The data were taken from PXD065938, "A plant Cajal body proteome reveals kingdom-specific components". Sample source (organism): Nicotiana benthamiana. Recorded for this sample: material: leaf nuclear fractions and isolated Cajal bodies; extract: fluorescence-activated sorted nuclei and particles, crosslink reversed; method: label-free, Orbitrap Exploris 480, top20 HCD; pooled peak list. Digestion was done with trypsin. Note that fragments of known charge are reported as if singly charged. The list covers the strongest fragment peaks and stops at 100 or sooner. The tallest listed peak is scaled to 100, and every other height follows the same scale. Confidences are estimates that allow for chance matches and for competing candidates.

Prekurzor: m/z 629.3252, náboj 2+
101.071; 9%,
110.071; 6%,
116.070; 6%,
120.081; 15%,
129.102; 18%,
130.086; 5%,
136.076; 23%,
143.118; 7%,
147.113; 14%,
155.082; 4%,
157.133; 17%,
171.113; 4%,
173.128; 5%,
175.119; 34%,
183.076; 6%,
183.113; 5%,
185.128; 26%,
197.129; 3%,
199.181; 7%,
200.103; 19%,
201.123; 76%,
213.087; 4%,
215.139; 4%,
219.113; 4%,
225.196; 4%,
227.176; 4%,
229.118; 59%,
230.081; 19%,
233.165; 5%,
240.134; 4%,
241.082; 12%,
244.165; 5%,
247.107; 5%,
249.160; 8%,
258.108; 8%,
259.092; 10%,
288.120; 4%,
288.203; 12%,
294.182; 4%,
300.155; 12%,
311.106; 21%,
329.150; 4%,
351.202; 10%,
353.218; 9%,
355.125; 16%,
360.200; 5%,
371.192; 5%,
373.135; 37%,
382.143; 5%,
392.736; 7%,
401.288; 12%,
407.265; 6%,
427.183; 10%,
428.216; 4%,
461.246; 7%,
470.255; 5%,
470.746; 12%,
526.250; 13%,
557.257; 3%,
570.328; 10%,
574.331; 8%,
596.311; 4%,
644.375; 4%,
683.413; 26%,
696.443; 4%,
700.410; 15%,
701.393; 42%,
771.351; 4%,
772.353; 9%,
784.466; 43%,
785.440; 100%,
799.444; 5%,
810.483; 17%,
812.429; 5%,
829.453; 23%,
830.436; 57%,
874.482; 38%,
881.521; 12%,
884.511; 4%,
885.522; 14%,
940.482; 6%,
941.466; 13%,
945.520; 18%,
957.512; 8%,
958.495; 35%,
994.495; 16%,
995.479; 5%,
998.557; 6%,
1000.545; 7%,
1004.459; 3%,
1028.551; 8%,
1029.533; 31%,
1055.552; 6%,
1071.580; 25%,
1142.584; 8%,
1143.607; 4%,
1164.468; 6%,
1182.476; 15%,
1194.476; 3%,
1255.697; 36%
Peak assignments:
| m/z | ion |
|---|---|
| 175.119 | y1+ +R |
| 288.203 | y2+ +I |
| 401.288 | y3+ +I |
| 644.375 | y5+ +NE |
| 701.393 | y6+ +G |
| 351.202 | y6++ |
| 830.436 | y7+ +E |
| 958.495 | y8+ +Q |
| 1029.533 | y9+ +A |
| 229.118 | b2+ +DL |
| 300.155 | b3+ +A |
| 428.216 | b4+ +Q |
| 557.257 | b5+ +E |
| 812.429 | y7-H2O+ |
| 940.482 | y8-H2O+ |
| 941.466 | y8-NH3+ |
| 470.746 | y8-H2O++ |
| 201.123 | a2+ |
| 101.071 | imm(Q) |
Sequences that fit:
1. DLAQEGNEIIR [99%]
Modifications: none
Formula: C52H88N16O20
Calculated monoisotopic mass: 1256.6361 Da
Precursor mass error: -0.2 ppm
Intensity explained: 31%
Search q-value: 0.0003
Measured neutral mass: 1256.636 Da
Residues the ladder does not order: D1-L2, N7-E8